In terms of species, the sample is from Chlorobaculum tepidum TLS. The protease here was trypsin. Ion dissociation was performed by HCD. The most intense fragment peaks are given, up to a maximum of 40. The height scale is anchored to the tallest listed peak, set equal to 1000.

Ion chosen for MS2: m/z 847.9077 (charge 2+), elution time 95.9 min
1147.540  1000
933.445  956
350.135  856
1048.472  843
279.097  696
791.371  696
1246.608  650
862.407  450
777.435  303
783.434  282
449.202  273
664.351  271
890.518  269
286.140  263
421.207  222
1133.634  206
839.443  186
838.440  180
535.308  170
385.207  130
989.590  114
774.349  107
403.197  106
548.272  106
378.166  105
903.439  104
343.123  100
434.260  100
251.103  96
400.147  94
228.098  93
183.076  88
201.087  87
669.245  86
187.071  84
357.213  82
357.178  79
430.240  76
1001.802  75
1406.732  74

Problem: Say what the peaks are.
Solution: 791.37 is y7 | 862.41 is y8 | 933.45 is y9 | 1048.47 is y10 | 1147.54 is y11 | 1246.61 is y12 | 279.10 is b2 | 350.14 is b3 | 449.20 is b4 | 548.27 is b5 | 774.35 is y7-NH3 | 251.10 is a2 | 421.21 is a4 | 187.07 is int(DA) | 286.14 is int(DAV) | 357.18 is int(VDAA) | 385.21 is int(DAVV)

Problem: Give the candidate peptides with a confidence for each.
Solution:
1. YDAVVVDAAPTGETMR	0.99

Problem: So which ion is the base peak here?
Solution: m/z 1147.540 represents y11, namely the last 11 residues (VDAAPTGETMR), charge 1+.